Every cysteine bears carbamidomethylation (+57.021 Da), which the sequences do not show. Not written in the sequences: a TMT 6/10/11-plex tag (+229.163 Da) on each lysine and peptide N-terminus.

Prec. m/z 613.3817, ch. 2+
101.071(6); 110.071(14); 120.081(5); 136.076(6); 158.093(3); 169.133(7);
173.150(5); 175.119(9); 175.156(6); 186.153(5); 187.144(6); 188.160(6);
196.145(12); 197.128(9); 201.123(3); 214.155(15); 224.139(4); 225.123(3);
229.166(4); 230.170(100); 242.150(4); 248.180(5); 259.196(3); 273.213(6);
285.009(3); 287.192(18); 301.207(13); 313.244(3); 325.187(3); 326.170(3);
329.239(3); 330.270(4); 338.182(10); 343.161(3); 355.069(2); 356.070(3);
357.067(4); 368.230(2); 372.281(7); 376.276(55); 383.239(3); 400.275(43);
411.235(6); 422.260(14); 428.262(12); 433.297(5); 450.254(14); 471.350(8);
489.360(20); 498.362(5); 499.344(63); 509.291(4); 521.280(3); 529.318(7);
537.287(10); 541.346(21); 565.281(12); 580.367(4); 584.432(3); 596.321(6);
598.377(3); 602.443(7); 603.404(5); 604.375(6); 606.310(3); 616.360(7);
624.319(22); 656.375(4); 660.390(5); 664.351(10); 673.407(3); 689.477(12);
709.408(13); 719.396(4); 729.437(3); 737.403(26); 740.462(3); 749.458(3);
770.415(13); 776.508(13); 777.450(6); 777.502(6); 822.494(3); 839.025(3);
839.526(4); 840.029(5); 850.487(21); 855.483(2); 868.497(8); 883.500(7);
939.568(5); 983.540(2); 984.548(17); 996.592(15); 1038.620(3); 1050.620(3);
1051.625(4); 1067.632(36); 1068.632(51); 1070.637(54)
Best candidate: GYSSLLK, probability 99%
Mods: only the fixed ones
Elemental formula: C51[13C]8H98N10[15N]2O15
Monoisotopic mass: 1224.7484 Da
Backbone bonds with an ion: 6 of 6
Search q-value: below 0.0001
Source protein: Probable ATP-dependent RNA helicase DDX5 (Ddx5, A0A8I6G4Y3)
Peaks accounted for: immonium Y 136.08, intact tag 230.17, a1 259.20, b1 287.19, y1 376.28, a2 422.26, b2 450.25, y2-H2O 471.35, y2 489.36, a3 509.29, b3 537.29, y3-H2O 584.43, a4 596.32, y3 602.44, p-H2O 2+ 604.38, b4-H2O 606.31, b4 624.32, y4 689.48, a5 709.41, b5-H2O 719.40, b5 737.40, y5 776.51, a6 822.49, b6 850.49, y6 939.57

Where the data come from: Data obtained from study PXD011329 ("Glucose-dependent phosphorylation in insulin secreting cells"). This one is from Rattus norvegicus. Recorded for this sample: strain: INS-1E; material: cell lysate; medium: Krebs-Ringer bicarbonate HEPES buffer; multiplexed conditions: high glucose 16.7 mM and low glucose 2.5 mM at 5, 30 and 60 min. Proteins were proteolysed with trypsin. Spectra were acquired on LTQ Orbitrap Elite.